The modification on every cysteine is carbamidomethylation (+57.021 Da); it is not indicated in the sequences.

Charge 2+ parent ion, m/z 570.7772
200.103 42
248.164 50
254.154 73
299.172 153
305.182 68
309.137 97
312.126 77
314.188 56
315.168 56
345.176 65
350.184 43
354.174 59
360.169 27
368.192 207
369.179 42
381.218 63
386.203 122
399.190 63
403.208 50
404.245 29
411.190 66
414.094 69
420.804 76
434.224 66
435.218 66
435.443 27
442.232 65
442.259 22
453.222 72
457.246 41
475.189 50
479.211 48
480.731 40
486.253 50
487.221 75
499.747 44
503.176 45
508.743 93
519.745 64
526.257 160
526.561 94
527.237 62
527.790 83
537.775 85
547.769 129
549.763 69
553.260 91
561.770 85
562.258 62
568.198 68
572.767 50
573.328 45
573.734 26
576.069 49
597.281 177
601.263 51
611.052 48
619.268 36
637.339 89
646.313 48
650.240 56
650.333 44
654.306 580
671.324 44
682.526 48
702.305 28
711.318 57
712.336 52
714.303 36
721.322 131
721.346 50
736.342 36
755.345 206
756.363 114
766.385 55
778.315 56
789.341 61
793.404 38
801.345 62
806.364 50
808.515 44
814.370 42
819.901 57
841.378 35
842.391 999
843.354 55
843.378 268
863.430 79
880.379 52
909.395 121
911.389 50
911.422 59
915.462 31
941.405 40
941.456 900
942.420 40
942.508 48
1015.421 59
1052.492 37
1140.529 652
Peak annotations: y(8) (842.391) | y(9) (941.456) | y(6) (654.306) | b(4)-H2O (368.192) | y(5) (597.281) | b(6)-H2O (526.257) | b(3) (299.172) | b(4) (386.203) | precursor-H2O^2 (561.770) | y(3) (305.182) | y(4) (434.224) | int. VSTG (345.176) | int. QVS (315.168) | b(2) (200.103) | b(4)-NH3 (369.179) | y(10)-NH3 (1052.492)
Sequences that fit:
1. AQVSTGYETGK - very high, 99%
Calculated mass: 1139.5459 Da
Intensity explained: 39%
From protein: TonB-dependent receptor (CCNA_01859, A0A0H3C8C8)
Precursor neutral mass: 1139.540 Da
Peptide ends: one end was not made by the enzyme
Order taken from the database: A1-Q2, T9-K11

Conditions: The sample comes from Caulobacter vibrioides NA1000. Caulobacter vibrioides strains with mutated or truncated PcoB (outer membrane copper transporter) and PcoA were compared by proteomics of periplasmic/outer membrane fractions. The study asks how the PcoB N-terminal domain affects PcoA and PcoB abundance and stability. Conditions of this sample: strain: NA1000; medium: PYE. The digestion used trypsin. For these measurements the instrument was timsTOF Pro.